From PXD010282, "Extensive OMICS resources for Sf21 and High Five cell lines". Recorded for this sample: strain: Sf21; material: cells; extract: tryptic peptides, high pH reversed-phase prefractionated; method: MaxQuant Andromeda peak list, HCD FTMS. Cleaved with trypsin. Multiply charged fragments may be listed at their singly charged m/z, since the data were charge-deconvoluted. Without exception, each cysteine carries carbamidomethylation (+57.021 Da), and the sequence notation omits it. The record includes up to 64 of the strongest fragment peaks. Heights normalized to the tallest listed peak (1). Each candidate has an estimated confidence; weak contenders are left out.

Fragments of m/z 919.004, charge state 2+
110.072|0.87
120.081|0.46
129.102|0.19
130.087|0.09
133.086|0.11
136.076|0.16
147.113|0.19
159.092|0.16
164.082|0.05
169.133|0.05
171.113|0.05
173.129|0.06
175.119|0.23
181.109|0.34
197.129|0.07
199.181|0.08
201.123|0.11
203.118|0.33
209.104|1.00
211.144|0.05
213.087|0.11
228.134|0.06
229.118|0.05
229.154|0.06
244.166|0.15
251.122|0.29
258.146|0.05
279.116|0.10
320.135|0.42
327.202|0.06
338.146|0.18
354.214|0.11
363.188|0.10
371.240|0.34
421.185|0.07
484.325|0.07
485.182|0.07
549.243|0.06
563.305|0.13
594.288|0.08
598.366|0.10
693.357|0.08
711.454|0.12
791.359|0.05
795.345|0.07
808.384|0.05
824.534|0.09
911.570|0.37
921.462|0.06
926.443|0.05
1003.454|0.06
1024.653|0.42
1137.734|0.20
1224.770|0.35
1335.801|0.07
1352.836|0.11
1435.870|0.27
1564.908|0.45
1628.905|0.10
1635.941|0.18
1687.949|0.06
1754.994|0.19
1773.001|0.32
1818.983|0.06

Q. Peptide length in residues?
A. Residues: 16.

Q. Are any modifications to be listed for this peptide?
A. Yes. Modification list: oxidation on M4.

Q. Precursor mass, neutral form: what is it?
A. Using (m/z − 1.00728) × 2, the mass is 1835.993 Da.

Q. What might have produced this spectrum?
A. HAEM(+15.99)QSIISLLNIPVR
Probability correct: 99%

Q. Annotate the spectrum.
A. 110.072: imm. H; 169.133: internal-PV-CO; 173.129: internal-SI-CO; 175.119: y_1; 181.109: a_2; 197.129: internal-PV; 201.123: internal-SI; 209.104: b_2; 211.144: internal-IP; 228.134: internal-LN; 320.135: b_3-H2O; 338.146: b_3; 354.214: y_3-NH3; 371.240: y_3; 421.185: b_4-CH4SO; 484.325: y_4; 485.182: b_4; 549.243: b_5-CH4SO; 598.366: y_5; 711.454: y_6; 795.345: b_7-H2O; 824.534: y_7; 911.570: y_8; 926.443: b_8; 1024.653: y_9; 1137.734: y_10; 1224.770: y_11; 1335.801: y_12-NH3; 1352.836: y_12; 1435.870: y_13-CH4SO; 1564.908: y_14-CH4SO; 1628.905: y_14; 1635.941: y_15-CH4SO

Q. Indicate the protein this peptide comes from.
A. tRNA (guanine(10)-N(2))-methyltransferase TRMT11 (LOC118270009, A0A9R0D5Z8, Spodoptera frugiperda), residues 24 to 39; the same sequence is also encoded elsewhere (other genes: 1).